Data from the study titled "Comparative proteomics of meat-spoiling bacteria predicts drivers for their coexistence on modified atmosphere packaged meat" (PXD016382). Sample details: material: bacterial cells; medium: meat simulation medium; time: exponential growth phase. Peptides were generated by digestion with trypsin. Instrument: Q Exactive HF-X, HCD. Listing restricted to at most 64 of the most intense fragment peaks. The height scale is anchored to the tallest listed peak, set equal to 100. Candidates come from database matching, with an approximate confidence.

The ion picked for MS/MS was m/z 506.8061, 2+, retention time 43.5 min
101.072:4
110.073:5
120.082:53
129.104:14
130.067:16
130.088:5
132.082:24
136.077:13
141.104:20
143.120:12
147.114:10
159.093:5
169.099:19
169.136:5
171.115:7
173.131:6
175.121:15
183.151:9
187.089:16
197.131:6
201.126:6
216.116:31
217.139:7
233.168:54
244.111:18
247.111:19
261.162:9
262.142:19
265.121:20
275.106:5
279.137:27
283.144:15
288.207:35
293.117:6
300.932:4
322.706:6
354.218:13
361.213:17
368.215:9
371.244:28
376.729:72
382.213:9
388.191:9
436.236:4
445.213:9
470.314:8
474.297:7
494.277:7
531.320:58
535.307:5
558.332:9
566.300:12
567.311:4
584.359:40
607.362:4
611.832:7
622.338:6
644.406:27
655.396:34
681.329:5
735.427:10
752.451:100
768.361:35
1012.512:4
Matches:
#1 FLPANVPVR - firm
Molecular formula: C48H77N13O11 | Calculated mass: 1011.5866 Da | Mass error: +10.9 ppm | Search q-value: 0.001
Matched peaks:
752.45  y7
376.73  y7 2+
233.17  a2
120.08  F immonium
584.36  y5
655.40  y6
371.24  y3
141.10  int PA-CO
169.10  int PA
175.12  y1
283.14  int PAN
354.22  y3-NH3
735.43  y7-NH3
368.22  y7-NH3 2+
261.16  b2
382.21  int PANV
470.31  y4
197.13  int VP
169.14  int VP-CO